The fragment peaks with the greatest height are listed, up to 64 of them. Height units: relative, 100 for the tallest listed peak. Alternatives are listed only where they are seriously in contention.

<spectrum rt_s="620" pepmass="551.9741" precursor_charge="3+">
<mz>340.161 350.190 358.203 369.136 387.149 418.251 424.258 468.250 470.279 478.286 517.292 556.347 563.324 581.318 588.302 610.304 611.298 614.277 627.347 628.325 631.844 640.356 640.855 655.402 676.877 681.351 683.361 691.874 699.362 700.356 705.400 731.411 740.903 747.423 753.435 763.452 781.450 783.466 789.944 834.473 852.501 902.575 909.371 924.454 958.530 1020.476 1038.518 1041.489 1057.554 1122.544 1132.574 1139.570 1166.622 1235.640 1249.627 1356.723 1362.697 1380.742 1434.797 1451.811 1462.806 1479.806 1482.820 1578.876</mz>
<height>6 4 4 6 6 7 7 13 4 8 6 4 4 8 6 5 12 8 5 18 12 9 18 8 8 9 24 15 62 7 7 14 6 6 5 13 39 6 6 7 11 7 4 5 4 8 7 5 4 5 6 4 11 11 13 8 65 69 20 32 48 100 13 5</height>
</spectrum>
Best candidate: LKEEQAPQNKITVVG
Match probability: 99%
Other possibilities: none
Modified residues: none
Formula: C72H124N20O24
Calculated mass: 1652.9097 Da
Error: -5.6 ppm
Explained intensity: 49%
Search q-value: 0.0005
Protein: L-lactate dehydrogenase A chain (Ldha, P06151)
Location: 13-27
Species: Mus musculus
Measured neutral mass: 1652.900 Da
Residues whose order the peaks leave open: L1-Q5, P7-N9
Ions assigned: 1479.806 = b13 | 1380.742 = b12 | 699.362 = b6 | 1462.806 = b13-NH3 | 1451.811 = a13 | 628.325 = b5 | 731.411 = b13-H2O^2 | 611.298 = b5-NH3 | 631.844 = b11-NH3^2 | 1166.622 = b10 | 640.356 = b11^2 | 681.351 = b6-H2O | 478.286 = y9^2 | 1038.518 = b9 | 387.149 = int(EEQ) | 340.161 = int(PQN) | 789.944 = b14^2 | 1578.876 = b14 | 350.190 = b6^2

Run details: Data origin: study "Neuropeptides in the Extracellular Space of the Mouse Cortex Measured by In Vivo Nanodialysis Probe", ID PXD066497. The material is from Mus musculus. Neuropeptides in the extracellular space of mouse primary somatosensory cortex were sampled in vivo with a membrane-free silicon nanodialysis probe and analysed by LC-MS (DDA-PASEF discovery, PRM-PASEF targeted). Somatosensory cortex tissue extracts were analysed by DDA to build a spectral library and to compare peptides with local mRNA expression. Undigested sample; no protease applied. Instrument for these spectra: timsTOF Pro.